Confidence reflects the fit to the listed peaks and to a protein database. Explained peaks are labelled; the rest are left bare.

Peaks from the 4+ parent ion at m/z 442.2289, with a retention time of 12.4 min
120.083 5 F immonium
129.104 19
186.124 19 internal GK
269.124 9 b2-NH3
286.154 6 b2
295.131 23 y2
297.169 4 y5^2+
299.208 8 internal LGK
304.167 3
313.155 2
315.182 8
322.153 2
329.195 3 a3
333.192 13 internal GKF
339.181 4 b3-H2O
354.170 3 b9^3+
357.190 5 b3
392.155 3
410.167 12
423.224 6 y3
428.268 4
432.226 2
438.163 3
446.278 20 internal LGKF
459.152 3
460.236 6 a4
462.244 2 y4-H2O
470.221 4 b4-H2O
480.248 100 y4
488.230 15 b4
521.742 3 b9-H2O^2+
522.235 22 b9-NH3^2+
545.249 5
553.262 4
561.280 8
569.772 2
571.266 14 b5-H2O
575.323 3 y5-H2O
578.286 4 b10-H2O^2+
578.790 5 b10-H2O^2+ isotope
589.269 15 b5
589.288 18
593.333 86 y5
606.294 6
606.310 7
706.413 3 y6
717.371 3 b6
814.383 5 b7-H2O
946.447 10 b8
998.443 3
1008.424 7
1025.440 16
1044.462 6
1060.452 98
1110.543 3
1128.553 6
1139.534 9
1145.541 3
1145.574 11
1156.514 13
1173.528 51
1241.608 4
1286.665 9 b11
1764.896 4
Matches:
1. ERAMTKDNNLLGKFE (0.99)
Elemental formula: C75H124N22O25S
Precursor error: +2.0 ppm
Intensity explained: 56%
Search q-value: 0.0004
Protein: Heat shock cognate 71 kDa protein (HSPA8, P11142)
Protein's organism: Homo sapiens
Neutral mass: 1764.886 Da
Residues the ladder does not order: E1-R2, D7-N8, F14-E15

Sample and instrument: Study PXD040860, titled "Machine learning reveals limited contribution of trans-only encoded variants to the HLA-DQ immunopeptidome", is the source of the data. This one is from Homo sapiens. Recorded for this sample: run type: fraction series; strain: IHW09090; material: HLA-homozygous B lymphoblastoid cells; medium: RPMI with 15% fetal bovine serum and sodium pyruvate; extract: HLA-DQ-bound peptides (SPVL3 antibody affinity eluate); fraction: RP-HPLC fraction 20. Digestion enzyme: none used. Instrument for these spectra: TripleTOF 5600.